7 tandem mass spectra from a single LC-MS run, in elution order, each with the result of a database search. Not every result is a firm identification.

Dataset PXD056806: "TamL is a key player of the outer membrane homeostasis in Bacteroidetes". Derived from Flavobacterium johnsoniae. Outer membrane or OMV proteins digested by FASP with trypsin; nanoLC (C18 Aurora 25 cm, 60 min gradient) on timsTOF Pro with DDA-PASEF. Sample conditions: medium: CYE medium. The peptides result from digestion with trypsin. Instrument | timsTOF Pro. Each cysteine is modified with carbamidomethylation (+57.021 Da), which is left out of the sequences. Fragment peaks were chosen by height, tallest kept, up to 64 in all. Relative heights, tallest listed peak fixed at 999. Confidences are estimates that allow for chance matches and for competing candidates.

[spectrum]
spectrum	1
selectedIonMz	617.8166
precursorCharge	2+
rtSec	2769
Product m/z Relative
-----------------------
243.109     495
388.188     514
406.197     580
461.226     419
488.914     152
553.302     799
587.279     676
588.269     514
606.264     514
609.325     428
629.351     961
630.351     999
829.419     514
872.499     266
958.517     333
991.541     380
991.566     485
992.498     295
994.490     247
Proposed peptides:
* EIYAEAFVHR, 0.90
Molecular formula: C57H83N15O16
Precursor mass error: +3.6 ppm
Peaks accounted for: 388.188 [b3-H2O], 406.197 [b3], 553.302 [y9++], 588.269 [b5-H2O], 629.351 [y5], 829.419 [y7], 992.498 [y8]

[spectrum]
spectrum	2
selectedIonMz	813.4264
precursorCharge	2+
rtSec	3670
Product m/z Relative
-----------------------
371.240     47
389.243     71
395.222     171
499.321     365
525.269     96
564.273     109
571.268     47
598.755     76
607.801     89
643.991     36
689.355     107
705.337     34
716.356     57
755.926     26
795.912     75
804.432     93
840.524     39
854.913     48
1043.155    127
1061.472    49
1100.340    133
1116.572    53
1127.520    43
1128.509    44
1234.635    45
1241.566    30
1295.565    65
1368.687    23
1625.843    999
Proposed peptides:
* GTVKLPFEETETFK, 0.60
Peaks accounted for: 395.222 [y3], 499.321 [b5], 564.273 [y9++], 607.801 [b11-NH3++], 804.432 [p-H2O++], 1127.520 [y9], 1368.687 [y11], 1625.843 [p]

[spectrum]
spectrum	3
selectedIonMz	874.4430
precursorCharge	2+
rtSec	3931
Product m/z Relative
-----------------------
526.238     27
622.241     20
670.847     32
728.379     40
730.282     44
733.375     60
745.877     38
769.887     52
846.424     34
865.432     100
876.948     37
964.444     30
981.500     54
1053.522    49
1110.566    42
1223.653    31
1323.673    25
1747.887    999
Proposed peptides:
* VRWYGAFTQLEYSK, 0.60
Peaks accounted for: 733.375 [b6], 865.432 [p-H2O++], 981.500 [b8], 1747.887 [p]

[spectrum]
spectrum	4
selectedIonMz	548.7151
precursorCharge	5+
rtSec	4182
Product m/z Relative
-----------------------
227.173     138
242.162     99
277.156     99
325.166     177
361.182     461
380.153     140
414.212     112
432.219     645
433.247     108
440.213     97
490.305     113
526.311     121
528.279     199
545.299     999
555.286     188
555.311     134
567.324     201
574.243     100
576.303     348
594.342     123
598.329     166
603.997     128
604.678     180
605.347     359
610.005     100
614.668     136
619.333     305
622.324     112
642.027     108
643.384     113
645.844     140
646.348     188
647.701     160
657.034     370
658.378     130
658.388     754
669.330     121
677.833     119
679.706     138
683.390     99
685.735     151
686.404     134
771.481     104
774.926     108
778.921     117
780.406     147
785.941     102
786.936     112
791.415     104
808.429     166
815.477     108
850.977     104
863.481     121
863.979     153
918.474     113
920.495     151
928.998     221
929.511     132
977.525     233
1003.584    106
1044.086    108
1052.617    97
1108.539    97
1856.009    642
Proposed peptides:
* IEIKPQVDKYNINGKDIIILAEGR, 0.90
Molecular formula: C123H207N33O37
Precursor mass error: +2.2 ppm
Protein: Adenosylhomocysteinase (ahcY, A5FJK3)
Peaks accounted for: 361.182 [y3], 414.212 [y4-H2O], 432.219 [y4], 440.213 [internal-PQVD], 526.311 [b9++], 528.279 [y5-NH3], 545.299 [y5], 619.333 [b16+++], 657.034 [b17+++], 658.388 [y6], 771.481 [y7], 1856.009 [b16]

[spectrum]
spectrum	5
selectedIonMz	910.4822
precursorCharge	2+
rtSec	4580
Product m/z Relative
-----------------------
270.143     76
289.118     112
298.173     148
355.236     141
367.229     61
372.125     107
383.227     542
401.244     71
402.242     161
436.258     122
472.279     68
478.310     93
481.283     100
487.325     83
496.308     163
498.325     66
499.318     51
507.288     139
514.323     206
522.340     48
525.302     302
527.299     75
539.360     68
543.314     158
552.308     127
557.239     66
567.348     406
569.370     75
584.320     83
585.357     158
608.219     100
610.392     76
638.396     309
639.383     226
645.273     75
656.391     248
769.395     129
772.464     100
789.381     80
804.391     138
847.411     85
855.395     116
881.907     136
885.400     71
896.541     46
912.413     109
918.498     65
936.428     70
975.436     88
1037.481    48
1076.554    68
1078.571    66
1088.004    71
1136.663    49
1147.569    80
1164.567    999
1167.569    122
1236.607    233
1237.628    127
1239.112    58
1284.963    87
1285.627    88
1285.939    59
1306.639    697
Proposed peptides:
* SISLIAAPGLNVMYGDAK, 0.90
Molecular formula: C81H134N20O25S
Precursor mass error: -2.8 ppm
Protein: Peptidase S45, penicillin amidase (Fjoh_0502, A5FMN7)
Peaks accounted for: 270.143 [b3-H2O], 383.227 [b4-H2O], 401.244 [b4], 496.308 [b5-H2O], 514.323 [b5], 567.348 [b6-H2O], 585.357 [b6], 656.391 [b7], 1136.663 [b12], 1164.567 [y11], 1306.639 [y13]

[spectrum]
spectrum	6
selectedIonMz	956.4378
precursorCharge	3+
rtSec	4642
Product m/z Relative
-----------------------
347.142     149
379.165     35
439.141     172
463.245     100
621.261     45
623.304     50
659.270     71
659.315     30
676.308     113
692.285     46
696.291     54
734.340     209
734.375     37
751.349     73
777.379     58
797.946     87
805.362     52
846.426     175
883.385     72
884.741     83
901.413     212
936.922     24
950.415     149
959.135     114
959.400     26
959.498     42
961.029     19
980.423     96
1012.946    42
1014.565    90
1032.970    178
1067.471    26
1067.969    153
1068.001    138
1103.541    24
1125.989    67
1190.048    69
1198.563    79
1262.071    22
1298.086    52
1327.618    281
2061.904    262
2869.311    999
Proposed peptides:
* SQEEFLANFNWHNFQEGIDAVDEK, 0.90
Molecular formula: C128H179N33O43
Precursor mass error: +2.8 ppm
Peaks accounted for: 621.261 [b5], 676.308 [y6], 734.340 [b6], 751.349 [y13++], 777.379 [a7], 805.362 [b7], 846.426 [y8], 884.741 [y22+++], 901.413 [y15++], 950.415 [p-H2O+++], 1067.471 [y18++], 1103.541 [y10], 1262.071 [y21++], 2061.904 [b17-NH3]

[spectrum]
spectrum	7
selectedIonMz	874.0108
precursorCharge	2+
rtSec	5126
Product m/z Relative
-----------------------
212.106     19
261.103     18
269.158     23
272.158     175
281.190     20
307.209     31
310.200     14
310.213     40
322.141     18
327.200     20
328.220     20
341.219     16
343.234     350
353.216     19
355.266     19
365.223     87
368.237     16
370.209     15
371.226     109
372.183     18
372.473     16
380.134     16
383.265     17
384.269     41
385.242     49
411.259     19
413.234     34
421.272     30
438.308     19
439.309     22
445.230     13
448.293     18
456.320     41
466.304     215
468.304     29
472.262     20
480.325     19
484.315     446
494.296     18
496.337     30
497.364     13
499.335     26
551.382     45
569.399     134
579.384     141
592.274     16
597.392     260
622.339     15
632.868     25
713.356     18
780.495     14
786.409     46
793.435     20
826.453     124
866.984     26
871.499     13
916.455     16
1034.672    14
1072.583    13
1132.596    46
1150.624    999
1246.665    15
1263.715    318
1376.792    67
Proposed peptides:
* TIGVIIPNILNSFFAK, 0.90
Molecular formula: C84H135N19O21
Precursor mass error: -0.5 ppm
Peaks accounted for: 272.158 [b3], 341.219 [internal-NIL], 343.234 [a4], 353.216 [b4-H2O], 365.223 [y3], 371.226 [b4], 383.265 [internal-IGVI], 456.320 [a5], 466.304 [b5-H2O], 484.315 [b5], 569.399 [a6], 579.384 [b6-H2O], 597.392 [b6], 713.356 [y6], 826.453 [y7], 1034.672 [b10], 1132.596 [y10-H2O], 1150.624 [y10], 1246.665 [y11-NH3], 1263.715 [y11], 1376.792 [y12]